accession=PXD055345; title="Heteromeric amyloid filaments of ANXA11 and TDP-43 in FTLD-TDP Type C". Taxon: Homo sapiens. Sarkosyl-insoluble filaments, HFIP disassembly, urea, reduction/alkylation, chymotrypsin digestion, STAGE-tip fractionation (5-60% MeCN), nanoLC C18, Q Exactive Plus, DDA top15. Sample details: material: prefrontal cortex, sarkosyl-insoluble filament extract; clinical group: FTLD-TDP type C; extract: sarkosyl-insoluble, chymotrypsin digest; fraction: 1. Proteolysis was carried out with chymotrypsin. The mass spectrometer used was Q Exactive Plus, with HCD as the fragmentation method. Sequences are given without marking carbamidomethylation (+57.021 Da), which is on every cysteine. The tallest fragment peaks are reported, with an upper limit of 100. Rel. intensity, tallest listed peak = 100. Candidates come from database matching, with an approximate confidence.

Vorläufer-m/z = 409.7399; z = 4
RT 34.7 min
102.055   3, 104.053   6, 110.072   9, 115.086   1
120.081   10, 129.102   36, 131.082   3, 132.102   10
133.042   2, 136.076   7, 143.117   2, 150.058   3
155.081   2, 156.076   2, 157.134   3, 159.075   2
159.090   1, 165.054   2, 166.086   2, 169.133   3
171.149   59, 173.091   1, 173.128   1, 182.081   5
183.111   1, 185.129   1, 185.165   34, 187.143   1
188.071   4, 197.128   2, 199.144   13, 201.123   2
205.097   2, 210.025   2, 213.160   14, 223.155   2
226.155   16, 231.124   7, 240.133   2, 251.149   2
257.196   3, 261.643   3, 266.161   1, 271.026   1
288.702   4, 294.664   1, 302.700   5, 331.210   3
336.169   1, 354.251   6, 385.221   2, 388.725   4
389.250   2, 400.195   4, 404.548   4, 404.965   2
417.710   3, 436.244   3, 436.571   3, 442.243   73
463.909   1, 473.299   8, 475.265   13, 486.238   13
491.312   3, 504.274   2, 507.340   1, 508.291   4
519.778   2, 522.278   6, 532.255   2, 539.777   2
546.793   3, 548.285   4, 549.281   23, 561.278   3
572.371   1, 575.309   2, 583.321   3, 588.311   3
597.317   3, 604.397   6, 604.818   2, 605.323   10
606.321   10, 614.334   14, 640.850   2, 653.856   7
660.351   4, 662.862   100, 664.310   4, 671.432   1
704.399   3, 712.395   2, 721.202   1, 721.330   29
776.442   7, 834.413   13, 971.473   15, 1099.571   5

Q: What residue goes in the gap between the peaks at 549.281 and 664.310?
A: It works out to 115.029, which fits asparagine (N) with deamidation (residue mass 115.027).

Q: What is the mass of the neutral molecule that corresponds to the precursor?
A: Computed: 1634.930 Da. Method: (m/z − 1.00728) × 4.

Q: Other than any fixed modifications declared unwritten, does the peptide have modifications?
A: The answer is yes: deamidation on N10.

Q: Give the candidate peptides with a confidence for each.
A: {"LVVPKKHIGN[+0.9840]CRTL": "almost certain, 99%"}

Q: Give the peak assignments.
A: imm(H) 110.07, y1+ 132.10, imm(C(cam)) 133.04, int VP-CO 169.13, int VV-CO 171.15, a2+ 185.17, int VP 197.13, int VV 199.14, b2+ 213.16, int HI-CO 223.16, int PK 226.16, int HI 251.15, int KK 257.20, int KH 266.16, int PKK 354.25, y3+ 389.25, y7++ 417.71, y11+++ 442.24, y12+++ 475.27, y8++ 486.24, int PKKH 491.31, int KKHI 507.34, y13+++ 508.29, y4-NH3+ 532.26, y4+ 549.28, int PKKHI 604.40, y10++ 614.33, y11-H2O++ 653.86, y11++ 662.86, y5+ 664.31, y12++ 712.40, y6+ 721.33, y7+ 834.41, y8+ 971.47, y9+ 1099.57

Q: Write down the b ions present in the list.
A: b2.

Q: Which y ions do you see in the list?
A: y1, y3, y4, y5, y6, y7, y8, y9, y10, y11, y12 and y13.